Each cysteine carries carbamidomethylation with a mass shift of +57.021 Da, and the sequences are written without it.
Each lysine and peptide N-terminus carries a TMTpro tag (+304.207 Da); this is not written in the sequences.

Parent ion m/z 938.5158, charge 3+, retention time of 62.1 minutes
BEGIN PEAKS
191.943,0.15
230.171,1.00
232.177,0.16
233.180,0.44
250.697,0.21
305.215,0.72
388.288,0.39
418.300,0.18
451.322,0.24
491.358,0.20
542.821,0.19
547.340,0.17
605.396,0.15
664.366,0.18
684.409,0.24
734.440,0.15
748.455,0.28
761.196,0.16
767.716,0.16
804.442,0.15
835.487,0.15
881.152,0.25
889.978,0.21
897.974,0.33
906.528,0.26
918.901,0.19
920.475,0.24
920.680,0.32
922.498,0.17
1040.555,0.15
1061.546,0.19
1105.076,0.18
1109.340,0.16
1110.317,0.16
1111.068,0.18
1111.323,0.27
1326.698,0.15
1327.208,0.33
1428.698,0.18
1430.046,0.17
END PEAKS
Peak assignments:
| m/z | ion |
|---|---|
| 305.215 | cleaved tag |
| 418.300 | b1 |
| 547.340 | b2 |
| 605.396 | y3 |
| 734.440 | y4 |
| 804.442 | b4 |
| 835.487 | y5 |
| 897.974 | b10^2 |
| 906.528 | y6 |
| 1040.555 | b13^2 |
| 1061.546 | b6 |
| 1105.076 | b14^2 |
Putative peptide: LEQEQEGEKDIATEKPG [confident, 99%]
Modified residues: only the fixed ones
Elemental formula: C103[13C]21H204N24[15N]6O42
Explained intensity: 28%
Bonds covered: 9 of 16
Protein match: Beta-adducin (Add2, Q9QYB8)
Taxon: Mus musculus
Stretches of unproven order: Q3-E4, Q5-E6, G7-D10, K15-G17

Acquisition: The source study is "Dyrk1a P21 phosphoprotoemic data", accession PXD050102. Source organism: Mus musculus. Conditions of this sample: material: whole brain; time: postnatal day 21; extract: phosphopeptide immunoaffinity enrichment. Peptides were produced with trypsin as the protease. MS2 spectra: HCD, acquired on Orbitrap Fusion.